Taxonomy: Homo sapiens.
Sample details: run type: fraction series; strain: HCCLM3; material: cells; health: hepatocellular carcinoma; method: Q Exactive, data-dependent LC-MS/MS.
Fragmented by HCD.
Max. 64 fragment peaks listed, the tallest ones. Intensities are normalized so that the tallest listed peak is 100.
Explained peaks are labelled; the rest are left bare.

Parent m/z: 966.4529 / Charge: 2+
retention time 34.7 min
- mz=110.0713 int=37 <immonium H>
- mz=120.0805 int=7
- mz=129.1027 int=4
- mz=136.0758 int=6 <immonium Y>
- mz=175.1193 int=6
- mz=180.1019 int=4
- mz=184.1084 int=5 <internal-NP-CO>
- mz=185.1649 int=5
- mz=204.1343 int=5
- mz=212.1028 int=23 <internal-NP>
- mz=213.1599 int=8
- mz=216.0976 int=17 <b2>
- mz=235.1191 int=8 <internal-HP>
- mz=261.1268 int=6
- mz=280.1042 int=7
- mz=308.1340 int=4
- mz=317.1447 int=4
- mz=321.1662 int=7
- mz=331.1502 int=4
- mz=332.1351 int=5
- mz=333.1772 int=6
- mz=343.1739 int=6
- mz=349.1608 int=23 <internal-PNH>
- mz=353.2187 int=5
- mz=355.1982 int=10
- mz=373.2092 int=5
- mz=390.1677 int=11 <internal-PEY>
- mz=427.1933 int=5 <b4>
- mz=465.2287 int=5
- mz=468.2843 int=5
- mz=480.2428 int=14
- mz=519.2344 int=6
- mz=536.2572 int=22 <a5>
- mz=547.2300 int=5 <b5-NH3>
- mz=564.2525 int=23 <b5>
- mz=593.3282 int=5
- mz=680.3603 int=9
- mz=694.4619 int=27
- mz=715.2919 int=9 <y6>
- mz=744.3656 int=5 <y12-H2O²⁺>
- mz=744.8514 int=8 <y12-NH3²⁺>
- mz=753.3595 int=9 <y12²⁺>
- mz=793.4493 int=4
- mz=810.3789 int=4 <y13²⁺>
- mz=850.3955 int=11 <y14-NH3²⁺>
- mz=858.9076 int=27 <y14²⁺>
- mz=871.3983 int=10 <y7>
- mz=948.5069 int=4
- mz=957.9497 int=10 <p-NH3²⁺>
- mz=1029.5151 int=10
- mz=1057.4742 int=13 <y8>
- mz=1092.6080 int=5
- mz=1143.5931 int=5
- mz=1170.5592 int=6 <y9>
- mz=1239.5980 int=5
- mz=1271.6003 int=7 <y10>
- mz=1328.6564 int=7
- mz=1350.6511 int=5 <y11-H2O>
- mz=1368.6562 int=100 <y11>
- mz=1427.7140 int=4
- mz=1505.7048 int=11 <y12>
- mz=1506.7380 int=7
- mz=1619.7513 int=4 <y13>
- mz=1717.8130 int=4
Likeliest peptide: TNPNHPTLWRPEYGSY, probability 0.99
Error: -2.6 ppm
Backbone bonds with an ion: 9 of 15
Protein: Glutamate--cysteine ligase catalytic subunit (GCLC, P48506)
Precursor neutral mass: 1930.891 Da
Order not fixed by the main ion series: T1-N2, P11-Y16